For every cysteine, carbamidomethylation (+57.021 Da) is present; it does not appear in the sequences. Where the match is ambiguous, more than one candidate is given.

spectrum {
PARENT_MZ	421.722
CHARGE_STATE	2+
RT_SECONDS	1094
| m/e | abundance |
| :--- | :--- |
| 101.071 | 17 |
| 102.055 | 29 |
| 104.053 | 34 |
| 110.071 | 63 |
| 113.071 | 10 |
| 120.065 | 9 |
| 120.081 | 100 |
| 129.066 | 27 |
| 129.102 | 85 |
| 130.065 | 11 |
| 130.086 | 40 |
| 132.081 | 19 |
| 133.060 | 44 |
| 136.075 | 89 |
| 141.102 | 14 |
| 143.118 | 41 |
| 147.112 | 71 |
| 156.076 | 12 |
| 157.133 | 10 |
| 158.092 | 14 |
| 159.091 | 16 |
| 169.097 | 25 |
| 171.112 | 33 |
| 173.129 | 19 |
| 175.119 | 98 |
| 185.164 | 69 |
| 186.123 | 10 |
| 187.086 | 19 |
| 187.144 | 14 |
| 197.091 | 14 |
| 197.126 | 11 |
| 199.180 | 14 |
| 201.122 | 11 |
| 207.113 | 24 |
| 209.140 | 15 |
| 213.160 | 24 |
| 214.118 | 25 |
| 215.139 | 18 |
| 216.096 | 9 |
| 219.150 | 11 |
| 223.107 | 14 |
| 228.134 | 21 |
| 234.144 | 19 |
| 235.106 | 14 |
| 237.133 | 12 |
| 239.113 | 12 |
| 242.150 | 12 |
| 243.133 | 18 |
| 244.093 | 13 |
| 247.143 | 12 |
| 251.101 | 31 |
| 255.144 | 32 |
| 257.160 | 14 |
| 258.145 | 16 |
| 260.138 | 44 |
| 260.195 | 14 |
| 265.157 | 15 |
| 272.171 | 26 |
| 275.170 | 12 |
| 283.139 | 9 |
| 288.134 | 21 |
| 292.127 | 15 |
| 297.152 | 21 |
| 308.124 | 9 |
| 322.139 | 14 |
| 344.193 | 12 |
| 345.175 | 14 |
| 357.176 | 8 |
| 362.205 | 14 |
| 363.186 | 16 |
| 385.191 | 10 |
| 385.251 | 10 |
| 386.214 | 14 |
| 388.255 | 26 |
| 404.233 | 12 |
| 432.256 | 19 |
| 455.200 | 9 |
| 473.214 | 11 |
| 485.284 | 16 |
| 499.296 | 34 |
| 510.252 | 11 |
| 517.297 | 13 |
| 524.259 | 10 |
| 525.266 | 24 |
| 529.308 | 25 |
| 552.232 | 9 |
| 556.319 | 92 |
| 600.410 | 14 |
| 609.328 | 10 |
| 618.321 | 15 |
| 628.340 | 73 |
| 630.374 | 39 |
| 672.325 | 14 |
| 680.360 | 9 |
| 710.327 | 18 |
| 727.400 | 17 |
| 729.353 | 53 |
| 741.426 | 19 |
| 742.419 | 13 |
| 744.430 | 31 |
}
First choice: LGFYQSK
Confidence: very strong, 99%
Modifications: none | Chemical formula: C40H59N9O11 | Intensity explained: 26% | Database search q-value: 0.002 | Protein: At5g52960 (MNB8.2, Q9LVV6) | Residues: 103-109 | Species: Arabidopsis thaliana
Identified fragments: 101.071 = imm(Q), 120.081 = imm(F), 129.102 = y1-H2O, 130.086 = y1-NH3, 136.075 = imm(Y), 143.118 = a2, 147.112 = y1, 171.112 = b2, 234.144 = y2, 344.193 = y3-H2O, 345.175 = y3-NH3, 362.205 = y3, 525.266 = y4, 729.353 = y6

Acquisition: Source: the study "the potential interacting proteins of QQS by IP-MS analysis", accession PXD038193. The sample is from Arabidopsis thaliana. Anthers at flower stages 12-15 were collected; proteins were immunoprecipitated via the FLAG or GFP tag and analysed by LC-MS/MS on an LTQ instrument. Conditions of this sample: material: anthers; time: flower stage 12-15; genotype: QQS overexpression (35S:QQS-GFP); extract: anti-GFP immunoprecipitation. Protease used: trypsin. The mass spectrometer used was LTQ, with HCD as the fragmentation method.